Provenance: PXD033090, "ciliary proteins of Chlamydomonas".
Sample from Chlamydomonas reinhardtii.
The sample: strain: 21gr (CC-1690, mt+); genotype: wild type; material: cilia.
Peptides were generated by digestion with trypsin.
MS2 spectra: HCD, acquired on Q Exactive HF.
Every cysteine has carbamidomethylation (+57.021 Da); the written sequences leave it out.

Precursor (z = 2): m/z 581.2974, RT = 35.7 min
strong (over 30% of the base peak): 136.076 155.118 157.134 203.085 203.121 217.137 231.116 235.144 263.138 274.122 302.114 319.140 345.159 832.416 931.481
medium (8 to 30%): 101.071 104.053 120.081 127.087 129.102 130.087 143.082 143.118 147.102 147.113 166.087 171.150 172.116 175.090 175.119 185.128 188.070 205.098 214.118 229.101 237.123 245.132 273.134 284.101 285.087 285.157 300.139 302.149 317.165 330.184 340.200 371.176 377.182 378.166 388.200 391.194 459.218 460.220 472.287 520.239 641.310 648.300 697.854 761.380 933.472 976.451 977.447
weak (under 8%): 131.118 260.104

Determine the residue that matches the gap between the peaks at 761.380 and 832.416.
Observed difference: 71.036. Matching residue: alanine (A). Residue mass: 71.037.

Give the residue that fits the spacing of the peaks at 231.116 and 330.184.
The gap amounts to 99.068; the matching residue is valine (V) at residue mass 99.068.

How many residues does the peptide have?
10 residues in total.

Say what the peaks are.
175.119 y1 +R; 391.194 y3 +SE; 520.239 y4 +E; 648.300 y5 +Q; 761.380 y6 +I; 832.416 y7 +A; 931.481 y8 +V; 231.116 b2 +VM; 330.184 b3 +V; 203.121 a2; 101.071 imm(Q); 104.053 imm(M)

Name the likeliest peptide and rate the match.
VMVAIQESER
Posterior probability: 90%
Competing matches: none

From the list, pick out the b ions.
b2 and b3.

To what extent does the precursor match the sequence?
m/z (calc) = 581.3003; error = -4.9 ppm.